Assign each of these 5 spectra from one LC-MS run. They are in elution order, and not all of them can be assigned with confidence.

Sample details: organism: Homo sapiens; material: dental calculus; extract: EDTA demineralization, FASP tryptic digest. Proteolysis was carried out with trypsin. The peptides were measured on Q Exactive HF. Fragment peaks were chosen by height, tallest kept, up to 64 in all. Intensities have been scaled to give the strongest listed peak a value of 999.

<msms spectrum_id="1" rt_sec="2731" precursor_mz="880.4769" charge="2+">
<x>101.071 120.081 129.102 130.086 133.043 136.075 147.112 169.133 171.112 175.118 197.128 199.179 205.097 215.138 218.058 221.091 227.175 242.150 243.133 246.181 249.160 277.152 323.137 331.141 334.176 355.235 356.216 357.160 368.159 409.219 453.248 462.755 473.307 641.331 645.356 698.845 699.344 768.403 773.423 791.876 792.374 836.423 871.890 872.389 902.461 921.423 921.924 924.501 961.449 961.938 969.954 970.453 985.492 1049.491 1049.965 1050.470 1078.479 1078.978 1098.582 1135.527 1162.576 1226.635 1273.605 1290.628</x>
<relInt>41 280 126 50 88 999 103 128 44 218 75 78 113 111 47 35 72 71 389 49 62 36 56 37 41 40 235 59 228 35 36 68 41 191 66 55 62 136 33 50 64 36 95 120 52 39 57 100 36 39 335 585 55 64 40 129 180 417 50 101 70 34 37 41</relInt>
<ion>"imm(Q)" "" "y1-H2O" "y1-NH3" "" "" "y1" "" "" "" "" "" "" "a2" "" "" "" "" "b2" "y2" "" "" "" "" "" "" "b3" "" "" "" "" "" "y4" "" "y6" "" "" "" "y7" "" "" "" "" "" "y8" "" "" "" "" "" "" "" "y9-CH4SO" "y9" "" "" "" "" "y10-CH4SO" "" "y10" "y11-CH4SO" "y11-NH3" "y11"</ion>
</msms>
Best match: LELIQLM[+15.9949]EQGDQVVK with an M+1 precursor
Confidence in the match: secure
Theoretical neutral mass: 1757.9233 Da; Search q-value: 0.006; Precursor neutral mass: 1758.939 Da (M+1 peak)

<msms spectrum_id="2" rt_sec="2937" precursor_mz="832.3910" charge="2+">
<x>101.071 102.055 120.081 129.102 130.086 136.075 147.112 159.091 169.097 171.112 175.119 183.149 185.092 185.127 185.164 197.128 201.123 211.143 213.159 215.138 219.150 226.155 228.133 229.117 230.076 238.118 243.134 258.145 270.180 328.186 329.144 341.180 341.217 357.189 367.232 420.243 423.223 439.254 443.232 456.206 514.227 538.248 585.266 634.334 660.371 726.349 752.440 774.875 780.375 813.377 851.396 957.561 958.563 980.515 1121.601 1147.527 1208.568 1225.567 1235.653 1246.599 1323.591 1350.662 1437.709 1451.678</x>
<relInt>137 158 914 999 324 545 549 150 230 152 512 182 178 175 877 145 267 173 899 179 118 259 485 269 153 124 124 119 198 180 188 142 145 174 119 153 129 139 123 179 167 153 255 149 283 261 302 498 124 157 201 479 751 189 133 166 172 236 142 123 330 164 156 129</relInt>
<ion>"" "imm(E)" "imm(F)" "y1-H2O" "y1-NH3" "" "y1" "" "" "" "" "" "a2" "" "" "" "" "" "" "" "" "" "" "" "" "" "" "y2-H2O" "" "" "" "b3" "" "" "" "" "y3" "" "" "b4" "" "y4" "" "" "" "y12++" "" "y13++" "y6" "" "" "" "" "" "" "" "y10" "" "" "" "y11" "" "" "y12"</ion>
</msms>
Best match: DPKN[+0.9840]N[+0.9840]LEALEDFEK
Confidence in the match: secure
Theoretical neutral mass: 1662.7625 Da; Precursor neutral mass: 1662.767 Da

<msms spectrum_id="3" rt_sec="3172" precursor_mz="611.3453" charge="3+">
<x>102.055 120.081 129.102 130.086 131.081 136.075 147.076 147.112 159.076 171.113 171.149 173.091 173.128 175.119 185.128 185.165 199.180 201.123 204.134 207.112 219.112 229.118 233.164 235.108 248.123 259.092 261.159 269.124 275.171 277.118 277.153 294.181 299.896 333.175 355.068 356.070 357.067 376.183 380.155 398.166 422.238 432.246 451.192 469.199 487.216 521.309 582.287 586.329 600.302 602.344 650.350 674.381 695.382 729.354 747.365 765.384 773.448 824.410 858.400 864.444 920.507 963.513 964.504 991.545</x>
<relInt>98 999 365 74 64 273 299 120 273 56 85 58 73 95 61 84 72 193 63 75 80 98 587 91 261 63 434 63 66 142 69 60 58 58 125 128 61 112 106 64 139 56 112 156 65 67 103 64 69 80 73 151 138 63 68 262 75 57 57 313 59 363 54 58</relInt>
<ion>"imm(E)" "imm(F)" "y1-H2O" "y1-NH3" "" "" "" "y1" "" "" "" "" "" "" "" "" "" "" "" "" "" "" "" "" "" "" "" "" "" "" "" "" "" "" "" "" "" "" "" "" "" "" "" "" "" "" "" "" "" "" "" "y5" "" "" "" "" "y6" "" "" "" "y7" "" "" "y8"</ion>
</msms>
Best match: VKEEIIEAFVQ[+0.9840]ELRK
Confidence in the match: favoured
Precursor neutral mass: 1831.014 Da

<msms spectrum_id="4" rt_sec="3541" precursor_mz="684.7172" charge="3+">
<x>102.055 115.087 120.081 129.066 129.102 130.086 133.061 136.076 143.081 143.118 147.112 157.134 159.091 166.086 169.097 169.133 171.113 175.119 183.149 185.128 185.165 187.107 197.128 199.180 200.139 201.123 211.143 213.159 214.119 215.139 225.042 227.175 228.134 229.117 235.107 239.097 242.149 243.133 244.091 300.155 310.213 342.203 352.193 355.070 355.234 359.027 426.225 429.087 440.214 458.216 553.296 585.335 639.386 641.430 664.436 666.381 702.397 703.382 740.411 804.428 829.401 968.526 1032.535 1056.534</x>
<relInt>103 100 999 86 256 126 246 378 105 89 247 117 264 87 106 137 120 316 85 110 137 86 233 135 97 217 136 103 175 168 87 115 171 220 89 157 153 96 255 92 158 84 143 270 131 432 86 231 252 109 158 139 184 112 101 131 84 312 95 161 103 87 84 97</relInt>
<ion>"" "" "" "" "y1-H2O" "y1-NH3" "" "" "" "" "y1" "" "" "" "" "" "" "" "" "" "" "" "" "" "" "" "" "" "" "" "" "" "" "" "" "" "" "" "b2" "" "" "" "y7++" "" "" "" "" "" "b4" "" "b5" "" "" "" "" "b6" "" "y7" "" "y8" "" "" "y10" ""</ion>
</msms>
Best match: DQPVILQLLDITPAM[+15.9949]AAVK
Confidence in the match: probable
Theoretical neutral mass: 2051.1337 Da; Precursor neutral mass: 2051.130 Da

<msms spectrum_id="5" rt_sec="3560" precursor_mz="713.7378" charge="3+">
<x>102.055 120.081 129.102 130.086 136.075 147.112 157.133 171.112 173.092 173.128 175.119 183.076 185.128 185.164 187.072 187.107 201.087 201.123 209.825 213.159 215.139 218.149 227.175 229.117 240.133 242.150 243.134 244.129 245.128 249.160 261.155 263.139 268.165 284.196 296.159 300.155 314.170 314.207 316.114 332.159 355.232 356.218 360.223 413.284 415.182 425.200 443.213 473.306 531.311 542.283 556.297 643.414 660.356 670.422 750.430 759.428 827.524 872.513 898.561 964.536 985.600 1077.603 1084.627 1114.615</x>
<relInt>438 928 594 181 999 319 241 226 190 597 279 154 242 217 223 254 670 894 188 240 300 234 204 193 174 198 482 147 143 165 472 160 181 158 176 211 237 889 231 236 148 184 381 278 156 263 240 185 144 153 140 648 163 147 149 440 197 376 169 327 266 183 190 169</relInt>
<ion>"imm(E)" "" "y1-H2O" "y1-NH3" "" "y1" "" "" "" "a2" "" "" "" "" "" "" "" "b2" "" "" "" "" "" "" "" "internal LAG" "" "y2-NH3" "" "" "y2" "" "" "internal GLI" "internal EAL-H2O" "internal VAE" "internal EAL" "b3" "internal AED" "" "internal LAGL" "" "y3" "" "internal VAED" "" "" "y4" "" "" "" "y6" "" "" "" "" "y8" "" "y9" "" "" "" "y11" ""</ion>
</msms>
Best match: SLLVVAEDVEGEALAGLIVNK
Confidence in the match: secure
Theoretical neutral mass: 2138.1835 Da; Precursor neutral mass: 2138.192 Da